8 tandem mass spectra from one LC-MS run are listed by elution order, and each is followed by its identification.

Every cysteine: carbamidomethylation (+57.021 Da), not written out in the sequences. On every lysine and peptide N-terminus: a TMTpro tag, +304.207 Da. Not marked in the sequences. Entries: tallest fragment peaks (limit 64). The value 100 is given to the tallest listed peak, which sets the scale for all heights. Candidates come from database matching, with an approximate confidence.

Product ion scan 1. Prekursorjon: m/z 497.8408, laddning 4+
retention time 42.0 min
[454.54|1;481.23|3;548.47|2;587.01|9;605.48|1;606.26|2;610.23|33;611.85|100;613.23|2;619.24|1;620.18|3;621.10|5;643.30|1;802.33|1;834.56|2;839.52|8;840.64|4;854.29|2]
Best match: AKVTKPK (prob. 90%)
Calculated monoisotopic mass: 1987.3300 Da
Ions assigned:
[454.54|1 <unknown>;481.23|3 <b5^3>;548.47|2 <y2>;587.01|9 <unknown>;605.48|1 <unknown>;606.26|2 <unknown>;610.23|33 <unknown>;611.85|100 <unknown>;613.23|2 <unknown>;619.24|1 <unknown>;620.18|3 <unknown>;621.10|5 <unknown>;643.30|1 <unknown>;802.33|1 <unknown>;834.56|2 <unknown>;839.52|8 <unknown>;840.64|4 <unknown>;854.29|2 <unknown>]

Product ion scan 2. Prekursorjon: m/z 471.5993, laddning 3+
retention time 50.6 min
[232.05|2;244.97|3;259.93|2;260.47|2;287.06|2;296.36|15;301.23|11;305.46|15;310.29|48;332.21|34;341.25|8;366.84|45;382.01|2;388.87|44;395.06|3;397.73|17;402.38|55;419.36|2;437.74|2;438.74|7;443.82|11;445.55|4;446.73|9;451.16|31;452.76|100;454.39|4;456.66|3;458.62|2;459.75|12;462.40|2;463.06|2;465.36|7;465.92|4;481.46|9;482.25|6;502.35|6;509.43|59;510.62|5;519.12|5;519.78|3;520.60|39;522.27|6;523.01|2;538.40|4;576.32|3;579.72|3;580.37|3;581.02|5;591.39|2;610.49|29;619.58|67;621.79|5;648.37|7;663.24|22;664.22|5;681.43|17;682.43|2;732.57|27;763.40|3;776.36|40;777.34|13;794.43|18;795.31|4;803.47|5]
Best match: NTVIATGGYGR (prob. 99%)
Calculated monoisotopic mass: 1411.7744 Da | Source protein: Succinate dehydrogenase [ubiquinone] flavoprotein subunit, mitochondrial (Sdha, Q8K2B3) | Location: 251-261 | Organism: Mus musculus
Ions assigned:
[232.05|2 <unknown>;244.97|3 <unknown>;259.93|2 <unknown>;260.47|2 <unknown>;287.06|2 <unknown>;296.36|15 <unknown>;301.23|11 <unknown>;305.46|15 <unknown>;310.29|48 <unknown>;332.21|34 <unknown>;341.25|8 <y7^2>;366.84|45 <unknown>;382.01|2 <unknown>;388.87|44 <unknown>;395.06|3 <unknown>;397.73|17 <y8^2>;402.38|55 <b5^2>;419.36|2 <b1>;437.74|2 <unknown>;438.74|7 <unknown>;443.82|11 <unknown>;445.55|4 <unknown>;446.73|9 <unknown>;451.16|31 <unknown>;452.76|100 <b6^2>;454.39|4 <unknown>;456.66|3 <unknown>;458.62|2 <unknown>;459.75|12 <unknown>;462.40|2 <unknown>;463.06|2 <unknown>;465.36|7 <unknown>;465.92|4 <unknown>;481.46|9 <b7^2>;482.25|6 <unknown>;502.35|6 <unknown>;509.43|59 <y5>;510.62|5 <y5 isotope>;519.12|5 <unknown>;519.78|3 <unknown>;520.60|39 <b2>;522.27|6 <unknown>;523.01|2 <unknown>;538.40|4 <unknown>;576.32|3 <unknown>;579.72|3 <unknown>;580.37|3 <unknown>;581.02|5 <unknown>;591.39|2 <unknown>;610.49|29 <y6>;619.58|67 <b3>;621.79|5 <unknown>;648.37|7 <unknown>;663.24|22 <unknown>;664.22|5 <unknown>;681.43|17 <y7>;682.43|2 <y7 isotope>;732.57|27 <b4>;763.40|3 <unknown>;776.36|40 <unknown>;777.34|13 <unknown>;794.43|18 <y8>;795.31|4 <y8 isotope>;803.47|5 <unknown>]

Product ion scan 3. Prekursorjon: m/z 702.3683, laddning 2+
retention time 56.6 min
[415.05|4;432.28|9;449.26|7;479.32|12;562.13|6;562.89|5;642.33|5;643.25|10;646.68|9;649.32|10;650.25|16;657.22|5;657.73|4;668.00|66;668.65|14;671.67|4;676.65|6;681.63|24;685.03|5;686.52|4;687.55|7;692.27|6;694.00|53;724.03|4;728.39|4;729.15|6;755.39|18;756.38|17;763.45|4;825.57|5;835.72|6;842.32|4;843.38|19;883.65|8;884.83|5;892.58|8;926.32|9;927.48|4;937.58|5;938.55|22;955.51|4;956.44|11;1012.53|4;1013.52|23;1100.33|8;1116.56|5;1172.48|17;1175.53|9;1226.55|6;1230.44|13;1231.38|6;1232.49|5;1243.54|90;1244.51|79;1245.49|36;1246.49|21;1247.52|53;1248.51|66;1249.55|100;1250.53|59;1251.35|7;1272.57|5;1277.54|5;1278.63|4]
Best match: SSYISICNR (prob. 90%)
Calculated monoisotopic mass: 1402.7199 Da | Source protein: GDNF family receptor alpha-2 (Gfra2, O08842) | Location: 179-187 | Organism: Mus musculus
Ions assigned:
[415.05|4 <unknown>;432.28|9 <y3-17>;449.26|7 <y3>;479.32|12 <b2>;562.13|6 <unknown>;562.89|5 <unknown>;642.33|5 <b3>;643.25|10 <unknown>;646.68|9 <unknown>;649.32|10 <y5>;650.25|16 <unknown>;657.22|5 <unknown>;657.73|4 <unknown>;668.00|66 <unknown>;668.65|14 <unknown>;671.67|4 <unknown>;676.65|6 <unknown>;681.63|24 <unknown>;685.03|5 <unknown>;686.52|4 <unknown>;687.55|7 <unknown>;692.27|6 <unknown>;694.00|53 <unknown>;724.03|4 <unknown>;728.39|4 <unknown>;729.15|6 <unknown>;755.39|18 <b4>;756.38|17 <unknown>;763.45|4 <unknown>;825.57|5 <unknown>;835.72|6 <unknown>;842.32|4 <b5>;843.38|19 <unknown>;883.65|8 <unknown>;884.83|5 <unknown>;892.58|8 <unknown>;926.32|9 <unknown>;927.48|4 <unknown>;937.58|5 <b6-18>;938.55|22 <unknown>;955.51|4 <b6>;956.44|11 <unknown>;1012.53|4 <y8>;1013.52|23 <unknown>;1100.33|8 <unknown>;1116.56|5 <unknown>;1172.48|17 <unknown>;1175.53|9 <unknown>;1226.55|6 <unknown>;1230.44|13 <unknown>;1231.38|6 <unknown>;1232.49|5 <unknown>;1243.54|90 <unknown>;1244.51|79 <unknown>;1245.49|36 <unknown>;1246.49|21 <unknown>;1247.52|53 <unknown>;1248.51|66 <unknown>;1249.55|100 <unknown>;1250.53|59 <unknown>;1251.35|7 <unknown>;1272.57|5 <unknown>;1277.54|5 <unknown>;1278.63|4 <unknown>]

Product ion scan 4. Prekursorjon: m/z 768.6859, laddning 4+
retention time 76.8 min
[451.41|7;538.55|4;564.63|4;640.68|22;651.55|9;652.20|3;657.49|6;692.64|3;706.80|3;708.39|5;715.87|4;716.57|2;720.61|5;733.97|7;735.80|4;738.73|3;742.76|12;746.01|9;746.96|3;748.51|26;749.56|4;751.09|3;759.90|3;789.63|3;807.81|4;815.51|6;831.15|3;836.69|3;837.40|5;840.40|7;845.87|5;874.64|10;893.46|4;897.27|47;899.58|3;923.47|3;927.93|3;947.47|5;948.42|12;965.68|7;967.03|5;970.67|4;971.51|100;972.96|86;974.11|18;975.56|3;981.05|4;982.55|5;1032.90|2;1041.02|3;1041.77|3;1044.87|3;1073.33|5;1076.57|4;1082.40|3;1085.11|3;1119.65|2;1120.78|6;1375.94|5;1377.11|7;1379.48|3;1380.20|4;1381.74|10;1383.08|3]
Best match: ACALSIAESCRPGDKVPSIK (prob. 99%)
Calculated monoisotopic mass: 3070.7089 Da | Source protein: Succinate dehydrogenase [ubiquinone] flavoprotein subunit, mitochondrial (Sdha, Q8K2B3) | Location: 466-485 | Organism: Mus musculus
Ions assigned:
[451.41|7 <y1>;538.55|4 <unknown>;564.63|4 <y2>;640.68|22 <y6^2>;651.55|9 <y3>;652.20|3 <unknown>;657.49|6 <unknown>;692.64|3 <unknown>;706.80|3 <unknown>;708.39|5 <unknown>;715.87|4 <unknown>;716.57|2 <unknown>;720.61|5 <b4>;733.97|7 <unknown>;735.80|4 <unknown>;738.73|3 <unknown>;742.76|12 <b15^3>;746.01|9 <unknown>;746.96|3 <unknown>;748.51|26 <y4>;749.56|4 <y4 isotope>;751.09|3 <unknown>;759.90|3 <unknown>;789.63|3 <unknown>;807.81|4 <unknown>;815.51|6 <unknown>;831.15|3 <unknown>;836.69|3 <unknown>;837.40|5 <unknown>;840.40|7 <unknown>;845.87|5 <unknown>;874.64|10 <b19^3>;893.46|4 <unknown>;897.27|47 <b14^2>;899.58|3 <unknown>;923.47|3 <unknown>;927.93|3 <unknown>;947.47|5 <unknown>;948.42|12 <unknown>;965.68|7 <unknown>;967.03|5 <unknown>;970.67|4 <unknown>;971.51|100 <unknown>;972.96|86 <unknown>;974.11|18 <unknown>;975.56|3 <unknown>;981.05|4 <unknown>;982.55|5 <unknown>;1032.90|2 <unknown>;1041.02|3 <unknown>;1041.77|3 <unknown>;1044.87|3 <unknown>;1073.33|5 <unknown>;1076.57|4 <unknown>;1082.40|3 <unknown>;1085.11|3 <unknown>;1119.65|2 <unknown>;1120.78|6 <b8>;1375.94|5 <unknown>;1377.11|7 <unknown>;1379.48|3 <unknown>;1380.20|4 <unknown>;1381.74|10 <unknown>;1383.08|3 <unknown>]

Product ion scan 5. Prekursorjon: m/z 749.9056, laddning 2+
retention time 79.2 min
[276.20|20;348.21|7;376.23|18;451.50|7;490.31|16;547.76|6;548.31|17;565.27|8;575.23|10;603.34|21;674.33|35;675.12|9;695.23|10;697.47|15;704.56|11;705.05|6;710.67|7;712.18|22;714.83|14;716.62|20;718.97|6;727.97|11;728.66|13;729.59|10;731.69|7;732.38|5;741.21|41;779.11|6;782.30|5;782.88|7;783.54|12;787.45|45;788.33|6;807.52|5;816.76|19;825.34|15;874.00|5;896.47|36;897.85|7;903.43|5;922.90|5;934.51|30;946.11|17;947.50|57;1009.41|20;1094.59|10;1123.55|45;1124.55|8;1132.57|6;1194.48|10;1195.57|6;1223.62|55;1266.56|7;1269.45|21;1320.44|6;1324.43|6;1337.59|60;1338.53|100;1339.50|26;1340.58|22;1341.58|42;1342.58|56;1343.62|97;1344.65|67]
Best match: ANIAIFCETR (prob. 99%)
Calculated monoisotopic mass: 1497.7934 Da | Source protein: Fatty acid CoA ligase Acsl3 (Acsl3, Q9CZW4) | Location: 160-169 | Organism: Mus musculus
Ions assigned:
[276.20|20 <y2>;348.21|7 <a1>;376.23|18 <b1>;451.50|7 <unknown>;490.31|16 <b2>;547.76|6 <unknown>;548.31|17 <unknown>;565.27|8 <y4>;575.23|10 <a3>;603.34|21 <b3>;674.33|35 <b4>;675.12|9 <unknown>;695.23|10 <y5-17>;697.47|15 <unknown>;704.56|11 <unknown>;705.05|6 <unknown>;710.67|7 <unknown>;712.18|22 <y5>;714.83|14 <unknown>;716.62|20 <unknown>;718.97|6 <unknown>;727.97|11 <unknown>;728.66|13 <unknown>;729.59|10 <unknown>;731.69|7 <unknown>;732.38|5 <unknown>;741.21|41 <precursor-18^2>;779.11|6 <unknown>;782.30|5 <unknown>;782.88|7 <unknown>;783.54|12 <unknown>;787.45|45 <b5>;788.33|6 <b5 isotope>;807.52|5 <unknown>;816.76|19 <unknown>;825.34|15 <y6>;874.00|5 <unknown>;896.47|36 <y7>;897.85|7 <unknown>;903.43|5 <unknown>;922.90|5 <unknown>;934.51|30 <b6>;946.11|17 <unknown>;947.50|57 <unknown>;1009.41|20 <y8>;1094.59|10 <b7>;1123.55|45 <y9>;1124.55|8 <y9 isotope>;1132.57|6 <unknown>;1194.48|10 <unknown>;1195.57|6 <unknown>;1223.62|55 <b8>;1266.56|7 <unknown>;1269.45|21 <unknown>;1320.44|6 <unknown>;1324.43|6 <unknown>;1337.59|60 <unknown>;1338.53|100 <unknown>;1339.50|26 <unknown>;1340.58|22 <unknown>;1341.58|42 <unknown>;1342.58|56 <unknown>;1343.62|97 <unknown>;1344.65|67 <unknown>]

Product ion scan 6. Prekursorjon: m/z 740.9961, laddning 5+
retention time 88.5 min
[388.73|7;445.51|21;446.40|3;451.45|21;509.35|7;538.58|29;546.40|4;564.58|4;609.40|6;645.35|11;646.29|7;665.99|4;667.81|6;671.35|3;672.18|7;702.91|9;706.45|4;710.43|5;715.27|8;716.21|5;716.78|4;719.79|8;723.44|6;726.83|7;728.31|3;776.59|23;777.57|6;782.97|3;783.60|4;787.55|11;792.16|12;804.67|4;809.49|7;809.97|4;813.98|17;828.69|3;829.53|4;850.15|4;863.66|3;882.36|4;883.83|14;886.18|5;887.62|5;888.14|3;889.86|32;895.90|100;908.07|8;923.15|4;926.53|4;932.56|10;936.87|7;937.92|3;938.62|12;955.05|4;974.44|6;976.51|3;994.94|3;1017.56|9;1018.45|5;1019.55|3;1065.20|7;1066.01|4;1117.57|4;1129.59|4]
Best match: LQVMIQPSEDIVRPENGPEQPQAGSSASK (prob. 90%)
Calculated monoisotopic mass: 3699.9387 Da | Source protein: Sodium- and chloride-dependent GABA transporter 1 (Slc6a1, P31648) | Location: 567-595 | Organism: Mus musculus
Ions assigned:
[388.73|7 <unknown>;445.51|21 <b5^2>;446.40|3 <unknown>;451.45|21 <y1>;509.35|7 <unknown>;538.58|29 <y2>;546.40|4 <b2>;564.58|4 <unknown>;609.40|6 <y3>;645.35|11 <b3>;646.29|7 <unknown>;665.99|4 <unknown>;667.81|6 <unknown>;671.35|3 <unknown>;672.18|7 <unknown>;702.91|9 <unknown>;706.45|4 <unknown>;710.43|5 <unknown>;715.27|8 <y18^3>;716.21|5 <unknown>;716.78|4 <unknown>;719.79|8 <unknown>;723.44|6 <unknown>;726.83|7 <unknown>;728.31|3 <unknown>;776.59|23 <b4>;777.57|6 <b4 isotope>;782.97|3 <unknown>;783.60|4 <y5>;787.55|11 <unknown>;792.16|12 <unknown>;804.67|4 <unknown>;809.49|7 <unknown>;809.97|4 <unknown>;813.98|17 <unknown>;828.69|3 <unknown>;829.53|4 <unknown>;850.15|4 <unknown>;863.66|3 <unknown>;882.36|4 <unknown>;883.83|14 <unknown>;886.18|5 <unknown>;887.62|5 <unknown>;888.14|3 <unknown>;889.86|32 <b5 or y23-18^3>;895.90|100 <y23^3 or y15^2>;908.07|8 <unknown>;923.15|4 <unknown>;926.53|4 <unknown>;932.56|10 <unknown>;936.87|7 <unknown>;937.92|3 <unknown>;938.62|12 <y24^3>;955.05|4 <unknown>;974.44|6 <unknown>;976.51|3 <unknown>;994.94|3 <unknown>;1017.56|9 <b6>;1018.45|5 <b6 isotope>;1019.55|3 <unknown>;1065.20|7 <unknown>;1066.01|4 <unknown>;1117.57|4 <unknown>;1129.59|4 <unknown>]

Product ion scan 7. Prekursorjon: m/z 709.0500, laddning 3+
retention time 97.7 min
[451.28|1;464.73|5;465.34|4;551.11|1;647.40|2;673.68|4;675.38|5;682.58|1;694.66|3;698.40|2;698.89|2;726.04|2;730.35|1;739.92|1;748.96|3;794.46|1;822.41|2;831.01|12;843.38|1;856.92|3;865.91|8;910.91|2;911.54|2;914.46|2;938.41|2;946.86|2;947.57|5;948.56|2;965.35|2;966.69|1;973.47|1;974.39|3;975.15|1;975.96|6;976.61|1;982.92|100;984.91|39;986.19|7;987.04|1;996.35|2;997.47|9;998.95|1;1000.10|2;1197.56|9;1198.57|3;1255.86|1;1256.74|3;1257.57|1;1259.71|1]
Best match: CPLPRPWALTFSYGR (prob. 99%)
Calculated monoisotopic mass: 2124.1263 Da | Source protein: Fructose-bisphosphate aldolase C (Aldoc, P05063) | Location: 290-304 | Organism: Mus musculus
Ions assigned:
[451.28|1 <unknown>;464.73|5 <b5^2>;465.34|4 <unknown>;551.11|1 <unknown>;647.40|2 <a3>;673.68|4 <unknown>;675.38|5 <b3>;682.58|1 <unknown>;694.66|3 <unknown>;698.40|2 <b9^2>;698.89|2 <unknown>;726.04|2 <unknown>;730.35|1 <unknown>;739.92|1 <unknown>;748.96|3 <b10^2>;794.46|1 <unknown>;822.41|2 <unknown>;831.01|12 <y14^2>;843.38|1 <unknown>;856.92|3 <b12-18^2>;865.91|8 <b12^2>;910.91|2 <unknown>;911.54|2 <b5-17>;914.46|2 <unknown>;938.41|2 <unknown>;946.86|2 <unknown>;947.57|5 <b13^2>;948.56|2 <unknown>;965.35|2 <unknown>;966.69|1 <unknown>;973.47|1 <unknown>;974.39|3 <unknown>;975.15|1 <unknown>;975.96|6 <b14^2>;976.61|1 <unknown>;982.92|100 <unknown>;984.91|39 <unknown>;986.19|7 <unknown>;987.04|1 <unknown>;996.35|2 <unknown>;997.47|9 <a6>;998.95|1 <unknown>;1000.10|2 <unknown>;1197.56|9 <y10>;1198.57|3 <y10 isotope>;1255.86|1 <unknown>;1256.74|3 <unknown>;1257.57|1 <unknown>;1259.71|1 <unknown>]

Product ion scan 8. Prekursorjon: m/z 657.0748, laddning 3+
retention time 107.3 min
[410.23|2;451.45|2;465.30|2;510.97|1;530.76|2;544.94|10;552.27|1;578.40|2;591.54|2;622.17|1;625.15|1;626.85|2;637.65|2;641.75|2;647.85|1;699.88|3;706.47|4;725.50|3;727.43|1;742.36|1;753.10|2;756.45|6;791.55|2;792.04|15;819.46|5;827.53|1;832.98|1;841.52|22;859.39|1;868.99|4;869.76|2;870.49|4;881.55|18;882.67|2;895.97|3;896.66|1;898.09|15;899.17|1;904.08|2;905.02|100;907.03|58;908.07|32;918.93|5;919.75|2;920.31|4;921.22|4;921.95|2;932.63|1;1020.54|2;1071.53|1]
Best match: CLQLLRPGGVLAVLR (prob. 99%)
Calculated monoisotopic mass: 1968.1991 Da | Source protein: Catechol O-methyltransferase domain-containing protein 1 (Comtd1, Q8BIG7) | Location: 198-212 | Organism: Mus musculus
Ions assigned:
[410.23|2 <unknown>;451.45|2 <unknown>;465.30|2 <b1>;510.97|1 <unknown>;530.76|2 <unknown>;544.94|10 <b6^2>;552.27|1 <unknown>;578.40|2 <b2>;591.54|2 <unknown>;622.17|1 <unknown>;625.15|1 <unknown>;626.85|2 <unknown>;637.65|2 <unknown>;641.75|2 <unknown>;647.85|1 <unknown>;699.88|3 <b10^2>;706.47|4 <b3>;725.50|3 <unknown>;727.43|1 <unknown>;742.36|1 <unknown>;753.10|2 <y14^2>;756.45|6 <b11^2>;791.55|2 <unknown>;792.04|15 <b12^2>;819.46|5 <b4>;827.53|1 <unknown>;832.98|1 <unknown>;841.52|22 <b13^2>;859.39|1 <unknown>;868.99|4 <unknown>;869.76|2 <unknown>;870.49|4 <unknown>;881.55|18 <y9>;882.67|2 <y9 isotope>;895.97|3 <unknown>;896.66|1 <unknown>;898.09|15 <b14^2>;899.17|1 <unknown>;904.08|2 <unknown>;905.02|100 <unknown>;907.03|58 <unknown>;908.07|32 <unknown>;918.93|5 <unknown>;919.75|2 <unknown>;920.31|4 <unknown>;921.22|4 <unknown>;921.95|2 <unknown>;932.63|1 <unknown>;1020.54|2 <unknown>;1071.53|1 <unknown>]

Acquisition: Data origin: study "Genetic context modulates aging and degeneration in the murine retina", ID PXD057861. Derived from Mus musculus. Proteomics part of a multi-omics study of retinal aging across nine genetically diverse mouse strains (C57BL/6J, 129S1/SvImJ, NZO/HlLtJ, WSB/EiJ, CAST/EiJ, PWK/PhJ, NOD/ShiLtJ, A/J, BALB/cJ) at 4, 12 and 18+ months in both sexes. Retinal samples were randomized into TMTpro 16-plex multiplexes with a pooled carrier channel, so each run mixes strains and ages. Half retinas extracted in methanol:acetonitrile:water, protein pellets resolubilized, reduced, alkylated, trypsin digested, C18 cleaned, TMTpro 16-plex labelled with pooled carrier; nanoLC 180 min on Orbitrap Eclipse with FAIMS, SPS MS3 real-time search, positive mode. Sample details: material: retina; mixed conditions: nine mouse strains at 4, 12 and 18 months, both sexes, plus pooled carrier channel. For digestion, trypsin was used. The fragmentation method was CID, and the measurements were made on Orbitrap Eclipse. The fragment scans are low resolution (about ±0.5 m/z).